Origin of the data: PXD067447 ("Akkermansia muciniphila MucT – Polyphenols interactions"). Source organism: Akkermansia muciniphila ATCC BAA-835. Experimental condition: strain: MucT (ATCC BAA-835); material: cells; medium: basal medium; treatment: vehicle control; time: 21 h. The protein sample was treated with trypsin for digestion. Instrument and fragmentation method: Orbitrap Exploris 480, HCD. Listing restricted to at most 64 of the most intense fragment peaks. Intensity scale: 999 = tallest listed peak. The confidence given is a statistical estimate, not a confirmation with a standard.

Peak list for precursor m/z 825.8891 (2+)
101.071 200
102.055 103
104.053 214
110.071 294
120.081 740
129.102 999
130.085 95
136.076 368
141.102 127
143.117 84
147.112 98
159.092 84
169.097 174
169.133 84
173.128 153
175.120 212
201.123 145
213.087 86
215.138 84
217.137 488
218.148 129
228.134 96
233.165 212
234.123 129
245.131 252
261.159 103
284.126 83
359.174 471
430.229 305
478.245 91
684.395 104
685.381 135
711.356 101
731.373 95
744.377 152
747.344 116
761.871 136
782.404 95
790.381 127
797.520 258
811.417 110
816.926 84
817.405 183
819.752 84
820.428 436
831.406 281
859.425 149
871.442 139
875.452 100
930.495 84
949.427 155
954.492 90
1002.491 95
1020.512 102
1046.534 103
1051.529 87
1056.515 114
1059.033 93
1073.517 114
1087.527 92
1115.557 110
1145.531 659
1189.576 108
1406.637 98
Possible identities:
1. MINFPVSDWMPDAK | firm, 99%
Modified residues: none; Monoisotopic mass: 1649.7582 Da; Share of listed intensity explained: 43%; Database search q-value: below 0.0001; Species: Akkermansia muciniphila; Order not fixed by the main ion series: M1-I2, P5-D8, W9-M10, P11-D12
Peak assignments: imm M at 104.05; imm F at 120.08; y1-H2O at 129.10; y1-NH3 at 130.09; y1 at 147.11; imm W at 159.09; y2-NH3 at 201.12; a2 at 217.14; y2 at 218.15; b2 at 245.13; int PDA at 284.13; b3 at 359.17; y4 at 430.23; y6 at 747.34; y10 at 1145.53; y12 at 1406.64